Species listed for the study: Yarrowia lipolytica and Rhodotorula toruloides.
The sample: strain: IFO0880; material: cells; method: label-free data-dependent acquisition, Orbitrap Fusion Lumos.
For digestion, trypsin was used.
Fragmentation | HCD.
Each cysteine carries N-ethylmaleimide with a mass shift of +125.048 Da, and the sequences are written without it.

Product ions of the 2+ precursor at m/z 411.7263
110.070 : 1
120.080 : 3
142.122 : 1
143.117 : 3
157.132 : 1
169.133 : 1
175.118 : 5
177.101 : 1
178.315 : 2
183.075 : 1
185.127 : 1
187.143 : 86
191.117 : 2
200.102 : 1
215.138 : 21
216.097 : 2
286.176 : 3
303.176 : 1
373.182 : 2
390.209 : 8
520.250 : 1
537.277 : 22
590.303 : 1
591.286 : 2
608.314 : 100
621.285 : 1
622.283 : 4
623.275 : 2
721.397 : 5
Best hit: TLAFSQR
Confidence: confident
Elemental formula: C36H59N11O11 | Monoisotopic mass: 821.4396 Da | Error: -1.8 ppm | Matched intensity: 93% | Residues whose order the peaks leave open: none
What each peak is:
m/z 608.314: y(5)
m/z 187.143: a(2)
m/z 537.277: y(4)
m/z 215.138: b(2)
m/z 390.209: y(3)
m/z 175.118: y(1)
m/z 721.397: y(6)
m/z 286.176: b(3)
m/z 120.080: imm. F
m/z 373.182: y(3)-NH3
m/z 591.286: y(5)-NH3
m/z 216.097: internal SQ
m/z 157.132: internal LA-CO
m/z 590.303: y(5)-H2O
m/z 185.127: internal LA
m/z 303.176: y(2)
m/z 520.250: y(4)-NH3